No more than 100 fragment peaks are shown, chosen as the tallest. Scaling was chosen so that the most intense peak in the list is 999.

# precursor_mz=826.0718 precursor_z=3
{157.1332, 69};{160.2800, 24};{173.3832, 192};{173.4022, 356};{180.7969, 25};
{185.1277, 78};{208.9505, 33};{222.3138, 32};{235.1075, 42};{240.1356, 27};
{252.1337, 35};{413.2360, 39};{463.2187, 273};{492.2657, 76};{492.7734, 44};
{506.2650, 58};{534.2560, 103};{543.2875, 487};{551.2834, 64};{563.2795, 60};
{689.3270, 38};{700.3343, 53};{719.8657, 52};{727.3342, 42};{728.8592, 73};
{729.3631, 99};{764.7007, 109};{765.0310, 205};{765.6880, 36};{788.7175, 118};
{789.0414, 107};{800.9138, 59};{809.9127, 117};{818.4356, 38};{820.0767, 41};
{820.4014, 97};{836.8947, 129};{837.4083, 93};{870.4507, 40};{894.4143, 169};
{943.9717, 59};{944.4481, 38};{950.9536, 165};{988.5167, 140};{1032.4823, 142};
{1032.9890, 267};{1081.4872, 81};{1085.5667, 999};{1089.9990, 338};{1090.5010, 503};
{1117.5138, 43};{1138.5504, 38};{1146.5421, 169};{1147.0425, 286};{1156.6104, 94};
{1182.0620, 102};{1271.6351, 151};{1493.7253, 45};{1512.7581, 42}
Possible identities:
1. LAIDYLDTDSRDDLGIHTTGER (99%)
Precursor mass error: +2.3 ppm
From protein: Vitamin B12-dependent ribonucleotide reductase (nrdJ, A0A0D8FYV7)
Protein positions: 822-843
Annotation: a2 at 157.13, b2 at 185.13, b4 at 413.24, int AIDY at 463.22, y9++ at 492.27, y5 at 563.28, y6 at 700.33, y13-H2O++ at 719.87, y13++ at 728.86, y13++ isotope at 729.36, y20+++ at 764.70, y20+++ isotope at 765.03, p-H2O+++ at 820.08, p-NH3+++ at 820.40, y15++ at 836.89, y8 at 870.45, y16++ at 894.41, y17++ at 950.95, y18++ at 1032.48, y18++ isotope at 1032.99, y19-NH3++ at 1081.49, y19++ at 1090.00, y19++ isotope at 1090.50, y20++ at 1146.54, y20++ isotope at 1147.04, y21++ at 1182.06

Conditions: Sample origin: Ferrimicrobium acidiphilum DSM 19497. enzyme=trypsin. Acquired on Orbitrap Fusion with HCD.